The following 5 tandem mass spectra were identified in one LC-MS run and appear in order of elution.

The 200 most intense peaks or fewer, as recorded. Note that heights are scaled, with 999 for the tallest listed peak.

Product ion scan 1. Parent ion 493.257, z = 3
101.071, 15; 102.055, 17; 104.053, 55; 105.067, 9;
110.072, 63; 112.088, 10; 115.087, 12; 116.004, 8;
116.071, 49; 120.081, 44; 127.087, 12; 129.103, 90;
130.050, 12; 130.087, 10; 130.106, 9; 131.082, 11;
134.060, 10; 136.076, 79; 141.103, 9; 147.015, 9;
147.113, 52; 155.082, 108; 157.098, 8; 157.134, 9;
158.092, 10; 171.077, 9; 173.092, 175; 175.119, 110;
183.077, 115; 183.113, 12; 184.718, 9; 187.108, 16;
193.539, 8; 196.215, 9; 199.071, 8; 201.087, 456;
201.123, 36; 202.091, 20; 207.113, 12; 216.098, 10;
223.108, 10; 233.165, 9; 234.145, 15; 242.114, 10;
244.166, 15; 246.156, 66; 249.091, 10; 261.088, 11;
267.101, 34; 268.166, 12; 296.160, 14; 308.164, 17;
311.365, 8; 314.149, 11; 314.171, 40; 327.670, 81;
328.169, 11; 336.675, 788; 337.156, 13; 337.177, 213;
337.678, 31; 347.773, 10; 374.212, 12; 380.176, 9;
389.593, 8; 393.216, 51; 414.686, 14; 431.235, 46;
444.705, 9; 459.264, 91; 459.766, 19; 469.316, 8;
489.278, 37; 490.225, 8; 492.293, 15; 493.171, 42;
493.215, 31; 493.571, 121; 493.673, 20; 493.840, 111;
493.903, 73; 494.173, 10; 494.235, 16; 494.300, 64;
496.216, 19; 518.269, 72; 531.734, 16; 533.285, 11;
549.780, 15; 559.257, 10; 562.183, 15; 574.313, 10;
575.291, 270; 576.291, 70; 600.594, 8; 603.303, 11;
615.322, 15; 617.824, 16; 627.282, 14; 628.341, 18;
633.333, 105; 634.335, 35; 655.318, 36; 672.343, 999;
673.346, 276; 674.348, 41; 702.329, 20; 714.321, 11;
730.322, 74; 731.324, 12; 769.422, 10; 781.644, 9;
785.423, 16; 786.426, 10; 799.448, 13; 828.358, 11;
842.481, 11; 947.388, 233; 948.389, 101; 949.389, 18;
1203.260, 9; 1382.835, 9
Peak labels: 101.071 [imm Q] | 102.055 [imm E] | 112.088 [imm R-NH3] | 120.081 [imm F] | 127.087 [int(PG-CO)] | 155.082 [int(PG)] | 158.092 [y1-NH3+] | 173.092 [int(EA-CO)] | 175.119 [y1+] | 183.077 [int(EA-H2O)] | 201.087 [int(EA)] | 202.091 [int(EA) 13C] | 242.114 [int(PGS)] | 246.156 [y2+] | 268.166 [int(LPG)] | 296.160 [int(EAL-H2O)] | 314.171 [int(EAL)] | 327.670 [y7-H2O++] | 328.169 [y7-H2O++ 13C] | 336.675 [y7++] | 337.156 [b2+] | 337.177 [y7++ 13C] | 337.678 [y7++ 13C2] | 374.212 [y3+] | 393.216 [y8++] | 431.235 [y4+] | 518.269 [y5+] | 575.291 [y6+] | 576.291 [y6+ 13C] | 655.318 [y7-NH3+] | 672.343 [y7+] | 673.346 [y7+ 13C] | 674.348 [y7+ 13C2] | 785.423 [y8+] | 786.426 [y8+ 13C]
Candidates, best first:
#1 (+42.01)-FFREALPGSGQAR, 0.99
Calculated monoisotopic mass: 1476.7474 Da | Intensity explained: 65% | Cleavages seen: 9 of 12 | Protein: Putative protein-lysine deacylase ABHD14B (ABHD14B, Q96IU4) | Measured neutral mass: 1476.749 Da | Order taken from the database: F1-F2, R3-A5

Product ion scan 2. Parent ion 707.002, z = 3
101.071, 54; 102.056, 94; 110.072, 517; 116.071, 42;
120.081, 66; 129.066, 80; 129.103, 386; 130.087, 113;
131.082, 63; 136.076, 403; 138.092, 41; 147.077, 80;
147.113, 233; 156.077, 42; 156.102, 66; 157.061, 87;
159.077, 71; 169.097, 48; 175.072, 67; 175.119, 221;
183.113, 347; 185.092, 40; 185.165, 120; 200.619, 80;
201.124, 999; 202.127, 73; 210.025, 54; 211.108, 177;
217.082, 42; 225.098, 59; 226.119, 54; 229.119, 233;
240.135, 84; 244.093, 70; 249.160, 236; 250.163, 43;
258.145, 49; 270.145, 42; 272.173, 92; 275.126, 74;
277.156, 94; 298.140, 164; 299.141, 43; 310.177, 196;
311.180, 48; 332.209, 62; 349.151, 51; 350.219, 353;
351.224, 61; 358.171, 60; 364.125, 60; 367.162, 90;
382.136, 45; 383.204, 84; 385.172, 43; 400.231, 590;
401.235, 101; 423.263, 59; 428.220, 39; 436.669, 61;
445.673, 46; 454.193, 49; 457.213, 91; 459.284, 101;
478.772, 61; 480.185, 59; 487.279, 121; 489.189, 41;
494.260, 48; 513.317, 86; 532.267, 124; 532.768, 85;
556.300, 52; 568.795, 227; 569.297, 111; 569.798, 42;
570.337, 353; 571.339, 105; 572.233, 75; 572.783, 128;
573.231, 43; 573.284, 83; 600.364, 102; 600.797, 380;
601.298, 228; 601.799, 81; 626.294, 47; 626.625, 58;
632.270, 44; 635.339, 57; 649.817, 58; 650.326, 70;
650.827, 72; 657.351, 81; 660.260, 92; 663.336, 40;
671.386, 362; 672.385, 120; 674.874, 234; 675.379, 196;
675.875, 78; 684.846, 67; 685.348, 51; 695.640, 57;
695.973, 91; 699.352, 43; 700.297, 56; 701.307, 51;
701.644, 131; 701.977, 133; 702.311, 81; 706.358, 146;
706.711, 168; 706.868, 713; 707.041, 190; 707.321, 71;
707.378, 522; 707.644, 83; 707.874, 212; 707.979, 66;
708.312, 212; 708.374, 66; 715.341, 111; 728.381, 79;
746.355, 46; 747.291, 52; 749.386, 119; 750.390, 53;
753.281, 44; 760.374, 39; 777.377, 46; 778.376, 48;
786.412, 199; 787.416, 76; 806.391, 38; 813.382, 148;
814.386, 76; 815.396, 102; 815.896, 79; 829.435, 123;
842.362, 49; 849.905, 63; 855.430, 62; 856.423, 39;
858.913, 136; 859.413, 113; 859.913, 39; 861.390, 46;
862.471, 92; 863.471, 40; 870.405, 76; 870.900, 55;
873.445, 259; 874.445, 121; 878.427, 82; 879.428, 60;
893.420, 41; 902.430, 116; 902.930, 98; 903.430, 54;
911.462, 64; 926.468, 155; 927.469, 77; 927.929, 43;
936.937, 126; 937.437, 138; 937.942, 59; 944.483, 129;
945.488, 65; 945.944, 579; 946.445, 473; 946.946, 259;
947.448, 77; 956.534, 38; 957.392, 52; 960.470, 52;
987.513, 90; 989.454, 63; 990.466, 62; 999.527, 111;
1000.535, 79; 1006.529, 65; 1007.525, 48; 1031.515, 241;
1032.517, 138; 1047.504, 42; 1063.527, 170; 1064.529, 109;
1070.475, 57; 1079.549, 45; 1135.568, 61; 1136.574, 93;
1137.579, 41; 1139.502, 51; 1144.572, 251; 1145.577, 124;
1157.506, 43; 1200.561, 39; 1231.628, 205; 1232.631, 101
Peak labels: 101.071 [imm Q] | 102.056 [a1+] | 110.072 [imm H] | 131.082 [int(SA-CO)] | 147.077 [int(SS-CO)] | 157.061 [int(SS-H2O)] | 159.077 [int(SA)] | 175.072 [int(SS)] | 175.119 [y1+] | 200.619 [y3++] | 201.124 [a2+] | 202.127 [a2+ 13C] | 211.108 [b2-H2O+] | 217.082 [int(DT)] | 225.098 [int(SH)] | 226.119 [int(PQ)] | 229.119 [b2+] | 277.156 [y5-NH3++] | 298.140 [b3-H2O+] | 299.141 [b3-H2O+ 13C] | 383.204 [y3-NH3+] | 385.172 [b4-H2O+] | 400.231 [y3+] | 401.235 [y3+ 13C] | 428.220 [y8-H2O++] | 513.317 [y4+] | 570.337 [y5+] | 571.339 [y5+ 13C] | 671.386 [y6+] | 672.385 [y6+ 13C] | 684.846 [y13++] | 685.348 [y13++ 13C] | 786.412 [y7+] | 787.416 [y7+ 13C] | 806.391 [y16-H2O++] | 815.396 [y16++] | 815.896 [y16++ 13C] | 849.905 [y17-H2O++] | 855.430 [y8-H2O+] | 856.423 [y8-NH3+] | 858.913 [y17++] | 859.413 [y17++ 13C] | 859.913 [y17++ 13C2] | 873.445 [y8+] | 874.445 [y8+ 13C] | 893.420 [y18-H2O++] | 902.430 [y18++] | 902.930 [y18++ 13C] | 903.430 [y18++ 13C2] | 926.468 [y9-H2O+] | 927.469 [y9-H2O+ 13C] | 936.937 [y19-H2O++] | 937.437 [y19-H2O++ 13C] | 937.942 [y19-H2O++ 13C2] | 944.483 [y9+] | 945.488 [y9+ 13C] | 945.944 [y19++] | 946.445 [y19++ 13C] | 946.946 [y19++ 13C2] | 947.448 [y19++ 13C3] | 957.392 [b10-H2O+] | 1031.515 [y10+] | 1032.517 [y10+ 13C] | 1070.475 [b11-H2O+] | 1157.506 [b12-H2O+] | 1231.628 [y12+] | 1232.631 [y12+ 13C]
Candidates, best first:
#1 Q(+0.98)VSSSSSSHSLSASDTGLPQR, 0.99
Calculated monoisotopic mass: 2117.9825 Da | Intensity explained: 42% | Cleavages seen: 15 of 20 | Protein: 3-phosphoinositide-dependent protein kinase 1 (PDPK1, O15530) | Measured neutral mass: 2117.984 Da | Order taken from the database: Q1-V2, S10-L11, P19-Q20
Likely also present: LYEKENPDIYK/2 at m/z 706.36, with 147.113 [y1+] | 310.177 [y2+] | 423.263 [y3+] | 635.339 [y5+] | 663.336 [b5+] | 749.386 [y6+] | 777.377 [b6+] | 878.427 [y7+] | 989.454 [b8+] | 1006.529 [y8+] | 1135.568 [y9+]

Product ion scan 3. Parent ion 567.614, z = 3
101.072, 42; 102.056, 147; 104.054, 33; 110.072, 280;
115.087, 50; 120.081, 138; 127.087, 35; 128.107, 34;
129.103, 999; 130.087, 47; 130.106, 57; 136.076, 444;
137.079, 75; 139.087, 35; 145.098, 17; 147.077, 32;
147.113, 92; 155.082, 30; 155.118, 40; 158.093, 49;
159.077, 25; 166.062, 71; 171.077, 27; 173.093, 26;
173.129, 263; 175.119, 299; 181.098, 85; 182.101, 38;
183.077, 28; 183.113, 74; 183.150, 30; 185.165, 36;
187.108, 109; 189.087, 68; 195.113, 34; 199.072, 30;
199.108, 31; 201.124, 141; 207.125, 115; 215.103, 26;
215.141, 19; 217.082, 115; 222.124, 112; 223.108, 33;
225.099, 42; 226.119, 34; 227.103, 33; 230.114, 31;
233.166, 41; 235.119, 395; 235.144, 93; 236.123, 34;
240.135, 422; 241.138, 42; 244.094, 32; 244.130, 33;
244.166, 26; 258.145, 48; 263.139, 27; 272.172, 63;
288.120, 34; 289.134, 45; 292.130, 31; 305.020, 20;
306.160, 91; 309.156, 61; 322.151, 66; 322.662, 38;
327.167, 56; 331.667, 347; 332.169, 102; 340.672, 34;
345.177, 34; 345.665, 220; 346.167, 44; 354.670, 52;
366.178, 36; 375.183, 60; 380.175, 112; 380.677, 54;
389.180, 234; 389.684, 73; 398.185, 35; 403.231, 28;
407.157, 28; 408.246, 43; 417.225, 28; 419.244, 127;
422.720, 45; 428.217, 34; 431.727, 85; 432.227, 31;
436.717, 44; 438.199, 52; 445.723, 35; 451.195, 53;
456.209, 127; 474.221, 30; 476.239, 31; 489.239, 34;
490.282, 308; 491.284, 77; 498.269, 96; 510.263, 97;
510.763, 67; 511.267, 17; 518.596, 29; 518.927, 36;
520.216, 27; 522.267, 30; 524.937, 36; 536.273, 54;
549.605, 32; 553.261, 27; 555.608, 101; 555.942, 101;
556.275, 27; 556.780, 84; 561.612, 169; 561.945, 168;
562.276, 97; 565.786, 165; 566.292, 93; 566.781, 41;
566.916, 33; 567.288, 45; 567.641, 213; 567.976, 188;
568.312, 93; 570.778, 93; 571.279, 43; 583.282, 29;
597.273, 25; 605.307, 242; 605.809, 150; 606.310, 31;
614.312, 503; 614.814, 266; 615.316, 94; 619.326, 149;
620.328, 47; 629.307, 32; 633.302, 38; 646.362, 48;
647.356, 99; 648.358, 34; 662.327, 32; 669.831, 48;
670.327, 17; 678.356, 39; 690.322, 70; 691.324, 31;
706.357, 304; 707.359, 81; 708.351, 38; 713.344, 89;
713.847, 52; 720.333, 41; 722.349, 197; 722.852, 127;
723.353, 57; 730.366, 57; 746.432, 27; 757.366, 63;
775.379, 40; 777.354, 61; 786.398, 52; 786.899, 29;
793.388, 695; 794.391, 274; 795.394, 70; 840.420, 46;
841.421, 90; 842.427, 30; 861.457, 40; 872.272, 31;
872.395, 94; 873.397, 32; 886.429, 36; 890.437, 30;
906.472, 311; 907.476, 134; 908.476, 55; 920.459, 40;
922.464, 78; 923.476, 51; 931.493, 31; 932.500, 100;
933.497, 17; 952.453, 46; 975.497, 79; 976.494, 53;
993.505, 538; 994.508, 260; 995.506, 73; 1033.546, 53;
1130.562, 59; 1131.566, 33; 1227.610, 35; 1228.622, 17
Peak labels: 102.056 [a1+] | 104.054 [imm M] | 110.072 [imm H] | 158.093 [y1-NH3+] | 173.093 [b3++] | 173.129 [int(SL-CO)] | 175.119 [y1+] | 183.113 [int(SL-H2O)] | 189.087 [int(SE-CO)] | 199.072 [int(SE-H2O)] | 199.108 [int(EP-CO)] | 201.124 [int(SL)] | 207.125 [int(PH-CO)] | 217.082 [int(SE)] | 225.099 [int(HS)] | 227.103 [int(EP)] | 235.119 [int(PH)] | 236.123 [int(PH) 13C] | 240.135 [b2-H2O+] | 241.138 [b2-H2O+ 13C] | 258.145 [b2+] | 288.120 [int(SEA)] | 289.134 [y2-NH3+] | 306.160 [y2+] | 322.151 [int(PHS)] | 327.167 [b3-H2O+] | 345.177 [b3+] | 345.665 [b6-H2O++] | 346.167 [b6-H2O++ 13C] | 354.670 [b6++] | 389.180 [b7-H2O++] | 389.684 [b7-H2O++ 13C] | 398.185 [b7++] | 419.244 [y3+] | 445.723 [b8-H2O++] | 451.195 [int(SEPH)] | 456.209 [b4-H2O+] | 474.221 [b4+] | 489.239 [b9-H2O++] | 490.282 [y4+] | 491.284 [y4+ 13C] | 522.267 [int(PHSLS)] | 553.261 [b5-H2O+] | 556.780 [y10-H2O++] | 561.612 [parent-H2O+++] | 561.945 [parent-H2O+++ 13C] | 562.276 [parent-H2O+++ 13C2] | 565.786 [y10++] | 566.292 [y10++ 13C] | 597.273 [b11-H2O++] | 605.307 [y11-H2O++] | 605.809 [y11-H2O++ 13C] | 606.310 [y11-H2O++ 13C2] | 614.312 [y11++] | 614.814 [y11++ 13C] | 615.316 [y11++ 13C2] | 619.326 [y5+] | 620.328 [y5+ 13C] | 669.831 [y12-H2O++] | 670.327 [y12-H2O++ 13C] | 690.322 [b6-H2O+] | 691.324 [b6-H2O+ 13C] | 706.357 [y6+] | 707.359 [y6+ 13C] | 713.344 [y13-H2O++] | 713.847 [y13-H2O++ 13C] | 722.349 [y13++] | 722.852 [y13++ 13C] | 723.353 [y13++ 13C2] | 775.379 [y7-H2O+] | 777.354 [b7-H2O+] | 786.398 [y14++] | 786.899 [y14++ 13C] | 793.388 [y7+] | 794.391 [y7+ 13C] | 795.394 [y7+ 13C2] | 890.437 [b8-H2O+] | 906.472 [y8+] | 907.476 [y8+ 13C] | 908.476 [y8+ 13C2] | 975.497 [y9-H2O+] | 976.494 [y9-H2O+ 13C] | 993.505 [y9+] | 994.508 [y9+ 13C] | 995.506 [y9+ 13C2] | 1130.562 [y10+] | 1131.566 [y10+ 13C] | 1227.610 [y11+] | 1228.622 [y11+ 13C]
Candidates, best first:
#1 Q(+0.98)KSEPHSLSSEALMR, 0.99
Calculated monoisotopic mass: 1699.8199 Da | Intensity explained: 59% | Cleavages seen: 14 of 14 | Protein: Diablo IAP-binding mitochondrial protein (DIABLO, Q9NR28) | Measured neutral mass: 1699.820 Da | Order taken from the database: none

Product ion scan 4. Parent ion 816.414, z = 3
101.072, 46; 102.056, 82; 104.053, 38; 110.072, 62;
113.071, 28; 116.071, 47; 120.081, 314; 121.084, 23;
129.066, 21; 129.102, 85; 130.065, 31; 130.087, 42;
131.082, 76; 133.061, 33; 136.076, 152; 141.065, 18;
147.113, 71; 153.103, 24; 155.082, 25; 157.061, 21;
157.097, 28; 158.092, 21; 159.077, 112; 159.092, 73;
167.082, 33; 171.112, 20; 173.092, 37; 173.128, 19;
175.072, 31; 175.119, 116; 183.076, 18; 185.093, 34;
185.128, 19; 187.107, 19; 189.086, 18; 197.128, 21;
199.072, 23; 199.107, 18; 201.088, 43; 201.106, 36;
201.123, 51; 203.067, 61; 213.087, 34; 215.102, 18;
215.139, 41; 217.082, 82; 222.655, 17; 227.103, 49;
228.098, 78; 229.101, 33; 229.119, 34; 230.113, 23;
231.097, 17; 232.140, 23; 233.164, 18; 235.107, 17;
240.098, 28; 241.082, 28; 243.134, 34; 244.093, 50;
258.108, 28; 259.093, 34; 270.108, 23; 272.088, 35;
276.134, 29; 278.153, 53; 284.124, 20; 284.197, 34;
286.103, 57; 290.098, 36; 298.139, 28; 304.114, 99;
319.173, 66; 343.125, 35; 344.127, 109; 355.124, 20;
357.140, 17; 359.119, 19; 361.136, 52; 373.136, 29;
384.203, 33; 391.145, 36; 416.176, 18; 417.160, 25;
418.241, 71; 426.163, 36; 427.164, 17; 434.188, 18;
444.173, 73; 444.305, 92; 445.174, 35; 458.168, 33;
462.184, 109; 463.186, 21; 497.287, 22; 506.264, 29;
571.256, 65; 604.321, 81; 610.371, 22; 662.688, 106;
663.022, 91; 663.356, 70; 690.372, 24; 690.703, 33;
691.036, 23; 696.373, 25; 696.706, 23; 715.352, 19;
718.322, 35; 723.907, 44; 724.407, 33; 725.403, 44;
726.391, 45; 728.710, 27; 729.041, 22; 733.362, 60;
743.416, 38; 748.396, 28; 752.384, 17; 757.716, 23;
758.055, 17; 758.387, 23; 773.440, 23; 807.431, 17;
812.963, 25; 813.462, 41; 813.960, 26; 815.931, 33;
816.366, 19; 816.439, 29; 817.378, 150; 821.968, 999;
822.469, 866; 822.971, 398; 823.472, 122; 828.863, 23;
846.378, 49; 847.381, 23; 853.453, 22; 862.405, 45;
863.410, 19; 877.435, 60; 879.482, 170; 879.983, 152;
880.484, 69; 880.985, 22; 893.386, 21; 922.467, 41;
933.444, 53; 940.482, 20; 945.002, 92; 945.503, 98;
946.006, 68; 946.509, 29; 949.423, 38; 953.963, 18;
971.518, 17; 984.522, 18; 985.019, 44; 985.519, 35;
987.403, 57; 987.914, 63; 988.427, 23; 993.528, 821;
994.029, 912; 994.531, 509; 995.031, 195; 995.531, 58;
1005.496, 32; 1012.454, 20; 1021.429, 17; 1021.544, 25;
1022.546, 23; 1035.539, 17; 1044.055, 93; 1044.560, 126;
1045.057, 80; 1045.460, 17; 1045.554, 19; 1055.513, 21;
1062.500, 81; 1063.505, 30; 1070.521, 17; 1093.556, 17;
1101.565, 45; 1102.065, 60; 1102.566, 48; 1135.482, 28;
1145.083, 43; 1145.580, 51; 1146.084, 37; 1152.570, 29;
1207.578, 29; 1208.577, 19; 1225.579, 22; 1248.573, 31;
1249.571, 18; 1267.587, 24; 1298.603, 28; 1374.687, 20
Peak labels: 101.072 [imm Q] | 104.053 [imm M] | 120.081 [imm F] | 121.084 [imm F 13C] | 131.082 [a2+] | 141.065 [b2-H2O+] | 157.061 [int(SS-H2O)] | 157.097 [int(PS-CO)] | 158.092 [y1-NH3+] | 159.077 [b2+] | 167.082 [int(PS-H2O)] | 171.112 [int(TP-CO)] | 173.128 [int(VT-CO)] | 175.072 [int(SS)] | 175.119 [y1+] | 185.093 [int(PS)] | 189.086 [int(DT-CO)] | 197.128 [int(PV)] | 199.072 [int(DT-H2O)] | 199.107 [int(TP)] | 201.106 [int(PM-CO)] | 201.123 [int(VT)] | 203.067 [int(SD)] | 213.087 [int(DP)] | 215.139 [int(TL)] | 217.082 [int(DT)] | 222.655 [y3++] | 228.098 [b3-H2O+] | 229.101 [int(PM)] | 229.119 [int(DL)] | 230.113 [int(QT)] | 272.088 [int(SSD-H2O)] | 286.103 [int(SDT-H2O)] | 290.098 [int(SSD)] | 304.114 [int(SDT)] | 343.125 [b4-H2O+] | 344.127 [int(PMD)] | 361.136 [b4+] | 391.145 [int(SSDT)] | 434.188 [a5+] | 444.173 [b5-H2O+] | 444.305 [y3+] | 445.174 [int(DTPM)] | 462.184 [b5+] | 463.186 [b5+ 13C] | 723.907 [y12++] | 724.407 [y12++ 13C] | 725.403 [y6-H2O+] | 726.391 [y6-NH3+] | 743.416 [y6+] | 773.440 [y13++] | 812.963 [y14-H2O++] | 813.462 [y14-NH3++] | 813.960 [y14-NH3++ 13C] | 821.968 [y14++] | 822.469 [y14++ 13C] | 822.971 [y14++ 13C2] | 823.472 [y14++ 13C3] | 879.482 [y15++] | 879.983 [y15++ 13C] | 880.484 [y15++ 13C2] | 880.985 [y15++ 13C3] | 945.002 [y16++] | 945.503 [y16++ 13C] | 946.006 [y16++ 13C2] | 946.509 [y16++ 13C3] | 984.522 [y17-H2O++] | 985.019 [y17-NH3++] | 985.519 [y17-NH3++ 13C] | 993.528 [y17++] | 994.029 [y17++ 13C] | 994.531 [y17++ 13C2] | 995.031 [y17++ 13C3] | 1035.539 [y18-NH3++] | 1044.055 [y18++] | 1044.560 [y18++ 13C] | 1045.057 [y18++ 13C2] | 1045.554 [y18++ 13C3] | 1101.565 [y19++] | 1102.065 [y19++ 13C] | 1102.566 [y19++ 13C2] | 1145.083 [y20++] | 1145.580 [y20++ 13C] | 1146.084 [y20++ 13C2]
Candidates, best first:
#1 ASSDTPMDPVTFIQTLPSDLRR, 0.99
Calculated monoisotopic mass: 2446.2162 Da | Intensity explained: 68% | Cleavages seen: 12 of 21 | Protein: E3 ubiquitin-protein ligase HUWE1 (HUWE1, Q7Z6Z7) | Measured neutral mass: 2446.220 Da | Order taken from the database: A1-S2, T11-L16, P17-D19, L20-R21

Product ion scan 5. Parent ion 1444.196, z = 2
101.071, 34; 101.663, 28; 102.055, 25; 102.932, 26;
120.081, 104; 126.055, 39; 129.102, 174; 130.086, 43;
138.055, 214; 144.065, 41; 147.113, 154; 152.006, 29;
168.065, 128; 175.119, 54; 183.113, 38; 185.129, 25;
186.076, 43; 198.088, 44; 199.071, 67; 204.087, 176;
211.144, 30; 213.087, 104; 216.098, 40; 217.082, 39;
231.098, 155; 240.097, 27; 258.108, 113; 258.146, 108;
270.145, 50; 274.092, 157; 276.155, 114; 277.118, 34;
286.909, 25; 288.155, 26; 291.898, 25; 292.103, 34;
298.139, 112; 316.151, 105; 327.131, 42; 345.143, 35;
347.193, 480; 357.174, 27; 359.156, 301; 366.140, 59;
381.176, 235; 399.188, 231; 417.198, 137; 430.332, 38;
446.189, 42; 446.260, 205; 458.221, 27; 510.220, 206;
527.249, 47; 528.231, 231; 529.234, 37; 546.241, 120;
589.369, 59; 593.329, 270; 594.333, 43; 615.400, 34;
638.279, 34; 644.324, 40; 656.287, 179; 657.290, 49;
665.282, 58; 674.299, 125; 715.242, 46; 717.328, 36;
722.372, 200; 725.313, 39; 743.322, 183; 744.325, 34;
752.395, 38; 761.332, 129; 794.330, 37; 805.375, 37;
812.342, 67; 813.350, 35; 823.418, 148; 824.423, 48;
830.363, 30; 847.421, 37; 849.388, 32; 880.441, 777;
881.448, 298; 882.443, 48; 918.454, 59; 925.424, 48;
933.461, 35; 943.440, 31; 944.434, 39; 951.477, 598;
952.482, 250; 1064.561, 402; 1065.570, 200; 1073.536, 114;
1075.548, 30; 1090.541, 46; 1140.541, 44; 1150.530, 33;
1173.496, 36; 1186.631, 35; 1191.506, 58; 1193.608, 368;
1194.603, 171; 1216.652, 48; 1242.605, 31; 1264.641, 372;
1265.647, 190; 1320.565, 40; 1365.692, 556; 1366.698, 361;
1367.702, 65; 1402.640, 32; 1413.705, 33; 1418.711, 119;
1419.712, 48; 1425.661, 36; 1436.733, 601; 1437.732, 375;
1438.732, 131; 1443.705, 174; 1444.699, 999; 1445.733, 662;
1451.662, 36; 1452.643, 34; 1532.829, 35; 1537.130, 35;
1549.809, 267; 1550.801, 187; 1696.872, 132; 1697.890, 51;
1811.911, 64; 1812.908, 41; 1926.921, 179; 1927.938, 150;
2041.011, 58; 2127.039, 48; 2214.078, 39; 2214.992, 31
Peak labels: 101.071 [imm Q] | 102.055 [a1+] | 120.081 [imm F] | 129.102 [y1-H2O+] | 130.086 [y1-NH3+] | 147.113 [y1+] | 185.129 [int(LA)] | 198.088 [int(QS-H2O)] | 199.071 [b2-H2O+] | 213.087 [int(TE-H2O)] | 216.098 [int(QS)] | 217.082 [b2+] | 231.098 [int(TE)] | 240.097 [int(EQ-H2O)] | 258.108 [int(EQ)] | 258.146 [y2-H2O+] | 276.155 [y2+] | 277.118 [int(EF)] | 288.155 [a3+] | 298.139 [b3-H2O+] | 316.151 [b3+] | 327.131 [int(EQS-H2O)] | 345.143 [int(EQS)] | 347.193 [y3+] | 359.156 [int(TEQ)] | 399.188 [b4-H2O+] | 417.198 [b4+] | 446.189 [int(TEQS)] | 446.260 [y4+] | 458.221 [int(VTEQ)] | 528.231 [b5-H2O+] | 529.234 [b5-H2O+ 13C] | 546.241 [b5+] | 593.329 [y5+] | 594.333 [y5+ 13C] | 656.287 [b6-H2O+] | 657.290 [b6-H2O+ 13C] | 674.299 [b6+] | 722.372 [y6+] | 743.322 [b7-H2O+] | 744.325 [b7-H2O+ 13C] | 761.332 [b7+] | 823.418 [y7+] | 824.423 [y7+ 13C] | 880.441 [y8+] | 881.448 [y8+ 13C] | 882.443 [y8+ 13C2] | 933.461 [y9-H2O+] | 943.440 [b9-H2O+] | 951.477 [y9+] | 952.482 [y9+ 13C] | 1064.561 [y10+] | 1065.570 [y10+ 13C] | 1173.496 [b11-H2O+] | 1191.506 [b11+] | 1193.608 [y11+] | 1194.603 [y11+ 13C] | 1264.641 [y12+] | 1265.647 [y12+ 13C] | 1320.565 [b12-H2O+] | 1365.692 [y13+] | 1366.698 [y13+ 13C] | 1367.702 [y13+ 13C2] | 1418.711 [y14-H2O+] | 1419.712 [y14-H2O+ 13C] | 1436.733 [y14+] | 1437.732 [y14+ 13C] | 1438.732 [y14+ 13C2] | 1451.662 [b13+] | 1549.809 [y15+] | 1550.801 [y15+ 13C] | 1696.872 [y16+] | 1697.890 [y16+ 13C] | 1811.911 [y17+] | 1812.908 [y17+ 13C] | 1926.921 [y18+] | 1927.938 [y18+ 13C] | 2127.039 [y20+] | 2214.078 [y21+]
Candidates, best first:
#1 Q(+0.98)SVTEQSSLDDFLATAELAGTEFVAEK, 0.99
Calculated monoisotopic mass: 2886.3658 Da | Intensity explained: 71% | Cleavages seen: 24 of 26 | Protein: Large subunit GTPase 1 homolog (LSG1, Q9H089) | Measured neutral mass: 2886.377 Da | Order taken from the database: Q1-S2, S8-L9

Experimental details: Source species: Homo sapiens. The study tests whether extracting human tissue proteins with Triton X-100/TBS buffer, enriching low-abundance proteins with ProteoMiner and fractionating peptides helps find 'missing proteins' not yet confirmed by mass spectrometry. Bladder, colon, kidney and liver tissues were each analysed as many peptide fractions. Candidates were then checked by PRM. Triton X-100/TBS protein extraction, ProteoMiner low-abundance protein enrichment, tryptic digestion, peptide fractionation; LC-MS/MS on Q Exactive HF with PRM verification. Sample conditions: material: bladder tissue; method: LC-MS/MS, Q Exactive HF. Fragmented using HCD.